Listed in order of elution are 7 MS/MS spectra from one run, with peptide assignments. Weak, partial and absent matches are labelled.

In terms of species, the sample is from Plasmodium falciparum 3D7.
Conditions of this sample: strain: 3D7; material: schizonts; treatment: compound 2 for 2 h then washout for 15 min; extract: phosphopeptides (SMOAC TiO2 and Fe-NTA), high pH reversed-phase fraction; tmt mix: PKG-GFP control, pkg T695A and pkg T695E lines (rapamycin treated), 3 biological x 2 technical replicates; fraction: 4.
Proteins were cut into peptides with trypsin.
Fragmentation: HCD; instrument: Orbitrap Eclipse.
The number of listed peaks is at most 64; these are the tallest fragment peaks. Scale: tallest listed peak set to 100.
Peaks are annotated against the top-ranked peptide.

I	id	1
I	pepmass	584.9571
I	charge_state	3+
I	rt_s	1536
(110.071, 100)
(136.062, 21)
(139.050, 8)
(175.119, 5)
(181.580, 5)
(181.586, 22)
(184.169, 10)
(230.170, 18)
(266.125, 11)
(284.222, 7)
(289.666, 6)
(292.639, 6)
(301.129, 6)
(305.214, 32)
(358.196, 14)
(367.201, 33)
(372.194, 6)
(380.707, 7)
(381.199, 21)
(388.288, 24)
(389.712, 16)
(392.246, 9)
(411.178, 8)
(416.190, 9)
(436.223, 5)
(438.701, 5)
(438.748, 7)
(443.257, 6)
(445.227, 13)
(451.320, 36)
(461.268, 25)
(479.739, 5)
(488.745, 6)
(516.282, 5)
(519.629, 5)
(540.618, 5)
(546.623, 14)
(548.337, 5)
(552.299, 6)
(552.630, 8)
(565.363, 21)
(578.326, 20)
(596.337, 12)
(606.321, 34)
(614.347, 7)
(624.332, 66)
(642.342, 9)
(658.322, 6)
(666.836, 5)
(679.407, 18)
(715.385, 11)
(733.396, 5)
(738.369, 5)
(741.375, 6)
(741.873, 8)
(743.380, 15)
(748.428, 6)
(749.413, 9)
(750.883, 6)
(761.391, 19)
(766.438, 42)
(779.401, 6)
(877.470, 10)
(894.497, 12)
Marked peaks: y1 +K[TMTpro] (451.320), y2 +N (565.363), y3 +N (679.407), y4 +S (766.438), y5 +Q (894.497), y6++ +H (516.282), b1 +[TMTpro]-S (392.246), y2-NH3 (548.337), y4-H2O (748.428), y4-NH3 (749.413), y5-NH3 (877.470), y5-H2O++ (438.748), b2-H3PO4 (461.268), b3-H3PO4 (624.332), b4-H3PO4 (761.391), b4-H3PO4++ (381.199), b5-H3PO4++ (445.227), b6-H3PO4++ (488.745), precursor-H3PO4+++ (552.299), internal-HQ (266.125), internal-YH (301.129), imm. H (110.071), tag ion (305.214), precursor-H3PO4+++ iso1 (552.630)
Leading candidate: [TMTpro]-SS[Phospho]YHQSNNK[TMTpro] [good, 95%]; else [TMTpro]-S[Phospho]SYHQSNNK[TMTpro] [speculative, 5%]

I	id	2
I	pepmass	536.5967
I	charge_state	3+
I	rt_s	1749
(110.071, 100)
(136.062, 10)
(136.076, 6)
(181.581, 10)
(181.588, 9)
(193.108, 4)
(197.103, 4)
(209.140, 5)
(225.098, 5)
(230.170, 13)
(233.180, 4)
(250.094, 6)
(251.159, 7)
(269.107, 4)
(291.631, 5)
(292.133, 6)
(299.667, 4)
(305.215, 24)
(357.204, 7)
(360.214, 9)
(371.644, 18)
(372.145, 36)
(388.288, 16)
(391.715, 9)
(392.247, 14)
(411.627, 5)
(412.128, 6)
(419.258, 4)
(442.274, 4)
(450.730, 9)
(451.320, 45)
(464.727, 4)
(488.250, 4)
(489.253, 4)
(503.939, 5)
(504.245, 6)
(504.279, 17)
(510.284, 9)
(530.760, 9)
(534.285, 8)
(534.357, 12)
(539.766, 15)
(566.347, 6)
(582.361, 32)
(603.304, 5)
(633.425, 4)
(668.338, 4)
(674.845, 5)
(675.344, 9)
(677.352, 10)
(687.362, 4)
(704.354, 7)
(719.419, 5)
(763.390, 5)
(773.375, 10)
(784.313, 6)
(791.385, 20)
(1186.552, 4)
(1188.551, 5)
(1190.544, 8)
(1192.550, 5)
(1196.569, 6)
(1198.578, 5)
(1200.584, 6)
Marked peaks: y1 +K[TMTpro] (451.320), y2 +M (582.361), y3 +H (719.419), y3++ (360.214), b1 +[TMTpro]-N (419.258), b2 +D (534.285), b3-H3PO4 (603.304), b4-H3PO4 (704.354), b4-H2O (784.313), b5-H3PO4 (791.385), b6-H3PO4++ (464.727), precursor-H3PO4+++ (503.939), imm. H (110.071), tag ion (305.215)
Leading candidate: [TMTpro]-NDS[Phospho]TSHMK[TMTpro] [fair, 80%]; else [TMTpro]-NDST[Phospho]SHMK[TMTpro] [speculative, 10%]; else [TMTpro]-NDSTS[Phospho]HMK[TMTpro] [speculative, 5%]

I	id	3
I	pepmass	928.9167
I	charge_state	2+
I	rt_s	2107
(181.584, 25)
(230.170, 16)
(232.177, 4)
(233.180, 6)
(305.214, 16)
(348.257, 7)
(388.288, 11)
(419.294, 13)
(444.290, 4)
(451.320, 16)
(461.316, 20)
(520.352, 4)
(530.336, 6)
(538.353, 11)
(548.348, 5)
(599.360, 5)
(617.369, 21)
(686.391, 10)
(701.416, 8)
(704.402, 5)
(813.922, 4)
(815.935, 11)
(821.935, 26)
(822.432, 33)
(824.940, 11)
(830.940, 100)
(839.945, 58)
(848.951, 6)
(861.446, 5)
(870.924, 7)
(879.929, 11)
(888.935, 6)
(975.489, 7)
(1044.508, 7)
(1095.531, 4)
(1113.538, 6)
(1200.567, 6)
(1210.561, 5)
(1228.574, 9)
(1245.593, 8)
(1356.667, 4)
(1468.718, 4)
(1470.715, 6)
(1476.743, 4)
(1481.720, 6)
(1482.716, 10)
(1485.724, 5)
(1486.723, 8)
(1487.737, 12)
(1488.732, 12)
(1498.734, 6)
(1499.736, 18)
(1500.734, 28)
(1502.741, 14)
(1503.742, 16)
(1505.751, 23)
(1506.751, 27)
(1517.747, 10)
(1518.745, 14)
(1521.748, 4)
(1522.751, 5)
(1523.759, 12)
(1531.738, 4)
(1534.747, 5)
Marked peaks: y1 +K[TMTpro] (451.320), y2 +S (538.353), y3 +Y (701.416), y4 +C[Carbamidomethyl] (861.446), y5 +N (975.489), b1 +[TMTpro]-R (461.316), b2 +S (548.348), y6-H3PO4 (1044.508), b2-H2O (530.336), b3-H3PO4 (617.369), a2 (520.352), precursor-H3PO4++ (879.929), tag ion (305.214)
Leading candidate: [TMTpro]-RSS[Phospho]S[Phospho]NC[Carbamidomethyl]YSK[TMTpro] [good, 85%]; else something unlisted [speculative, 15%]

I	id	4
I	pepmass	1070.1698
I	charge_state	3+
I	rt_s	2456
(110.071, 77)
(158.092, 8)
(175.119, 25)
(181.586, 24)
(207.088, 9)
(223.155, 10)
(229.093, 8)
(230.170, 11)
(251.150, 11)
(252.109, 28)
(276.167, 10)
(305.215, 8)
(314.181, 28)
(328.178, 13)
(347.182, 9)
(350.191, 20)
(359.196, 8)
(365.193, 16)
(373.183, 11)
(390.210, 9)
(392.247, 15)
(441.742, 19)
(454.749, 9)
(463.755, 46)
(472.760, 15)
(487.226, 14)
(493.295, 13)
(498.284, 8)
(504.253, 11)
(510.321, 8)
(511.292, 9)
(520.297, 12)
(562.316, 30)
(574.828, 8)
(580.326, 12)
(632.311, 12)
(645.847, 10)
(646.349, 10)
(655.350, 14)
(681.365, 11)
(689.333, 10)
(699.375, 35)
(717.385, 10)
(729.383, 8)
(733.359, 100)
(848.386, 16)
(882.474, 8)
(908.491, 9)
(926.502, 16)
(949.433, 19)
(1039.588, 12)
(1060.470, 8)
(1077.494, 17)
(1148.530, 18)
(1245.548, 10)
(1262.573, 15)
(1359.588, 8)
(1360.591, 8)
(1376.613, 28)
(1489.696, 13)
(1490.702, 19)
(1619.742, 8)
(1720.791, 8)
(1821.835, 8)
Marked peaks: y1 +R (175.119), y2 +T (276.167), y3 +N (390.210), y4 +N (504.253), y5 +Q (632.311), y6 +T (733.359), y7 +D (848.386), y8 +T (949.433), y9 +Q (1077.494), y10 +A (1148.530), y11 +N (1262.573), y12 +N (1376.613), b1 +[TMTpro]-S (392.247), b2 +T (493.295), y1-NH3 (158.092), y3-NH3 (373.183), y4-NH3 (487.226), y9-NH3 (1060.470), y11-NH3 (1245.548), y12-NH3 (1359.588), b3-H3PO4 (562.316), b4-H3PO4 (699.375), b4-H3PO4++ (350.191), b6-H3PO4 (926.502), b6-H3PO4++ (463.755), b7-H3PO4 (1039.588), b7-H3PO4++ (520.297), b9-H3PO4++ (645.847), internal-HI-CO (223.155), internal-NN (229.093), internal-HI (251.150), internal-HN (252.109), internal-HIN (365.193), imm. H (110.071), tag ion (305.215), b9-H3PO4++ iso1 (646.349), y12-NH3 iso1 (1360.591)
Leading candidate: [TMTpro]-STS[Phospho]HINLHNTTEINNAQTDTQNNTR [good, 95%]

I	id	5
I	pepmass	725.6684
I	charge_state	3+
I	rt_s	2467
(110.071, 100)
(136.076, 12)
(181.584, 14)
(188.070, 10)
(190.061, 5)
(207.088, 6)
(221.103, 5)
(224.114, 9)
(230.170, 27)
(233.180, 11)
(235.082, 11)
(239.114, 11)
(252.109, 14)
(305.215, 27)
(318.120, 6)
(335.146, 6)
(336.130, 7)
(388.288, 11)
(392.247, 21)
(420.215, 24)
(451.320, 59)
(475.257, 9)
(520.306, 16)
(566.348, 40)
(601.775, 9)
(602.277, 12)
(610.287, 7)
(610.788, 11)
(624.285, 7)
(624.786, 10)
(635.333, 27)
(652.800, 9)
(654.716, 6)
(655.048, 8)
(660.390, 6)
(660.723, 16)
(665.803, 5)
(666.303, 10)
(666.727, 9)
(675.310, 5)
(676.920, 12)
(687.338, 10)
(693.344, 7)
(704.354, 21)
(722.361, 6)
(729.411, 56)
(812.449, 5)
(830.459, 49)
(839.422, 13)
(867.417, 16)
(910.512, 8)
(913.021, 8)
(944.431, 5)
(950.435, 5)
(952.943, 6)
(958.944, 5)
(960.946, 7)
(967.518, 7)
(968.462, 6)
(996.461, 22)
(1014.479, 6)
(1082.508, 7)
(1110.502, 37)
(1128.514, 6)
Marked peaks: y1 +K[TMTpro] (451.320), y2 +D (566.348), y3 +Y (729.411), y4 +T (830.459), y5 +H (967.518), y8++ +YEN (687.338), b1 +[TMTpro]-S (392.247), b2 +Q (520.306), b3 +D (635.333), y4-H2O (812.449), y5-H2O++ (475.257), b4-H3PO4 (704.354), b5-H3PO4 (867.417), b6-H3PO4 (996.461), b7-H3PO4 (1110.502), b8-H3PO4++ (624.285), internal-HT-H2O (221.103), internal-NH-CO (224.114), internal-HT (239.114), internal-NH (252.109), imm. H (110.071), imm. Y (136.076), tag ion (305.215), b8-H3PO4++ iso1 (624.786)
Leading candidate: [TMTpro]-SQDS[Phospho]YENHTYDK[TMTpro] [firm, 99%]

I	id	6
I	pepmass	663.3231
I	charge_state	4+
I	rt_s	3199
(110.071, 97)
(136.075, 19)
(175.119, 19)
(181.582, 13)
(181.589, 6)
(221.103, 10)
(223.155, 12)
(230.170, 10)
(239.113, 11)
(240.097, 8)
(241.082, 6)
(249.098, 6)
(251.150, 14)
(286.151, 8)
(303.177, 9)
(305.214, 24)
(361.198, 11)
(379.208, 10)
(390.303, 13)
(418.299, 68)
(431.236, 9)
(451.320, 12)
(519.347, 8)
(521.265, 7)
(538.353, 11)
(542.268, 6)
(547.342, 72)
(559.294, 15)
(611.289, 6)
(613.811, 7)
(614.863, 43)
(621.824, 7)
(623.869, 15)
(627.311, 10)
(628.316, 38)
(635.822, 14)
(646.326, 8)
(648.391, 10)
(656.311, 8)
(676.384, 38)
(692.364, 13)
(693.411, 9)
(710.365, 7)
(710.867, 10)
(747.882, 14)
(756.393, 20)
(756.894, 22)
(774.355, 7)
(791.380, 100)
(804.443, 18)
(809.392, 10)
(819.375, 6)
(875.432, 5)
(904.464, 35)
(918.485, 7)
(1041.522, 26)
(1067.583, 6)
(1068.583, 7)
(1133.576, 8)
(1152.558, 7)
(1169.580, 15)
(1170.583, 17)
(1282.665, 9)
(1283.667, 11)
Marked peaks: y1 +R (175.119), y2 +Q (303.177), y3 +Q (431.236), y4 +Q (559.294), b1 +[TMTpro]-L (418.299), b2 +E (547.342), b3 +E (676.384), b4 +Q (804.443), b5 +N (918.485), b7 +NT (1133.576), b8++ +H (635.822), b9++ +L (692.364), b10++ +Q (756.393), y2-NH3 (286.151), y4-NH3 (542.268), y5-H3PO4 (628.316), y6-H3PO4 (791.380), y7-H3PO4 (904.464), y8-H3PO4 (1041.522), y8-H3PO4++ (521.265), y9-H3PO4 (1169.580), y10-H3PO4 (1282.665), y11-H3PO4++ (710.365), b8-NH3++ (627.311), b10-NH3++ (747.882), a1 (390.303), a2 (519.347), a3 (648.391), internal-TH-H2O (221.103), internal-HL-CO (223.155), internal-TH (239.113), internal-HL (251.150), internal-HLQ (379.208), imm. H (110.071), imm. Y (136.075), tag ion (305.214), y11-H3PO4++ iso1 (710.867), b10++ iso1 (756.894), y9-H3PO4 iso1 (1170.583), y10-H3PO4 iso1 (1283.667)
Leading candidate: [TMTpro]-LEEQNNTHLQHLYS[Phospho]QQQR [firm, 99%]

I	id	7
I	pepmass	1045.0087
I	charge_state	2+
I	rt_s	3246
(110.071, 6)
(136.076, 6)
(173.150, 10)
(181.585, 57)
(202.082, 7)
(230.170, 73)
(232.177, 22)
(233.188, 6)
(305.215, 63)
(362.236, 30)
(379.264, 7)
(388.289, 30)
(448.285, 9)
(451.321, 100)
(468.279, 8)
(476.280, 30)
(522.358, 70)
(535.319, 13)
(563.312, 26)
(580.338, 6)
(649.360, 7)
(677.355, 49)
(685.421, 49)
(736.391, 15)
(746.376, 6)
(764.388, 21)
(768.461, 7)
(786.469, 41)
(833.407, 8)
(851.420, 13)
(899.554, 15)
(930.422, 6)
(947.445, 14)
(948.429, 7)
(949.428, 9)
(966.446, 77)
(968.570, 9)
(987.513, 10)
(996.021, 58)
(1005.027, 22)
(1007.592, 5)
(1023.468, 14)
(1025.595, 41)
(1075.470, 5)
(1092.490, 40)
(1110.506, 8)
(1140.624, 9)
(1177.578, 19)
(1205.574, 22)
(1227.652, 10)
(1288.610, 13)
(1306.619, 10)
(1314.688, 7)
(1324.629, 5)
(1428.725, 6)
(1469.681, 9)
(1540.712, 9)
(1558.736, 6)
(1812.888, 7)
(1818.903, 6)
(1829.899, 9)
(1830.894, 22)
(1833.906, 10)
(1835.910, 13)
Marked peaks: y1 +K[TMTpro] (451.321), y2 +A (522.358), y3 +Y (685.421), y4 +T (786.469), y5 +I (899.554), b1 +[TMTpro]-G (362.236), b2 +N (476.280), b3 +S (563.312), b4 +N (677.355), b5 +S (764.388), b6 +S (851.420), b7 +D (966.446), b8 +G (1023.468), y4-H2O (768.461), y6-H3PO4 (968.570), y7-H3PO4 (1025.595), y8-H3PO4 (1140.624), y9-H3PO4 (1227.652), y10-H3PO4 (1314.688), y11-H3PO4 (1428.725), b5-H2O (746.376), b6-H2O (833.407), b7-H2O (948.429), b7-NH3 (949.428), b9-H3PO4 (1092.490), b10-H3PO4 (1205.574), b11-H3PO4 (1306.619), b12-H3PO4 (1469.681), b13-H3PO4 (1540.712), a2 (448.285), a3 (535.319), a4 (649.360), a5 (736.391), precursor-H3PO4++ (996.021), internal-NS (202.082), imm. Y (136.076), tag ion (305.215)
Leading candidate: [TMTpro]-GNSNSSDGS[Phospho]ITYAK[TMTpro] [firm, 99%]